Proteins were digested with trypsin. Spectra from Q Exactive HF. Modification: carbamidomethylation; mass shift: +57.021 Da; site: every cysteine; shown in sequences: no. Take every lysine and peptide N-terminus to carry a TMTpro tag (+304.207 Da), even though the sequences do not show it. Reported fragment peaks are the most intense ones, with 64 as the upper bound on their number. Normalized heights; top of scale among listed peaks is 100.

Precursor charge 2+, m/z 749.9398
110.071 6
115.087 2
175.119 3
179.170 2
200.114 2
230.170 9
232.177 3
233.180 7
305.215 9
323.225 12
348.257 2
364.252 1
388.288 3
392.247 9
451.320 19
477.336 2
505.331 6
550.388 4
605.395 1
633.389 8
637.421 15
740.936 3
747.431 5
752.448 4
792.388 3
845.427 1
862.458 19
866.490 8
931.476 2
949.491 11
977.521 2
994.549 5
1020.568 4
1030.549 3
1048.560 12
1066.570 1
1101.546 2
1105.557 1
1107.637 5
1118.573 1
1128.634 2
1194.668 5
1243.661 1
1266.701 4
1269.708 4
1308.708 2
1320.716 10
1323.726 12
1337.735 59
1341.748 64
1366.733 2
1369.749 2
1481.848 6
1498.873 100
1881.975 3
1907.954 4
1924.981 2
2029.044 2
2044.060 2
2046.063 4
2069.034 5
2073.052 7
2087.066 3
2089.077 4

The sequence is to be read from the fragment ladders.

A neutral mass of 1497.865 Da follows from the precursor at m/z 749.9398 with charge 2+.

y ladder as read from the C-terminus, with water plus a proton (19.018) as the base:
y1 451.320: +432.302 = K(+304.21)
y2 550.388: +99.068 = V
y3 637.421: +87.033 = S
y4 752.448: +115.027 = D
y5 866.490: +114.042 = N
y6 994.549: +128.059 = Q
y7 1107.637: +113.088 = L/I
Interval from the last y ion to the full peptide (MH+): 391.24 = S with the terminal +304.21

b ladder (N-terminus first), start = proton (1.007):
b1 392.247: +391.240 = S with the terminal +304.21
b2 505.331: +113.084 = L/I
b3 633.389: +128.058 = Q
b4 747.431: +114.042 = N
b5 862.458: +115.027 = D
b6 949.491: +87.033 = S
b7 1048.560: +99.069 = V
From the final b ion to the whole peptide (MH+ minus water): 432.30 = K(+304.21)

Peptide matched to the spectrum: SLQNDSVK, computed mass 1497.865 Da. These steps cannot tell L from I.

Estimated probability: 99%
Annotated peaks: 305.22 (intact tag), 364.25 (a1), 392.25 (b1), 451.32 (y1), 477.34 (a2), 505.33 (b2), 550.39 (y2), 605.40 (a3), 633.39 (b3), 637.42 (y3), 740.94 (precursor-18^2), 747.43 (b4), 752.45 (y4), 845.43 (b5-17), 862.46 (b5), 866.49 (y5), 931.48 (b6-18), 949.49 (b6), 977.52 (y6-17), 994.55 (y6), 1020.57 (a7), 1030.55 (b7-18), 1048.56 (b7), 1107.64 (y7), 1498.87 (precursor)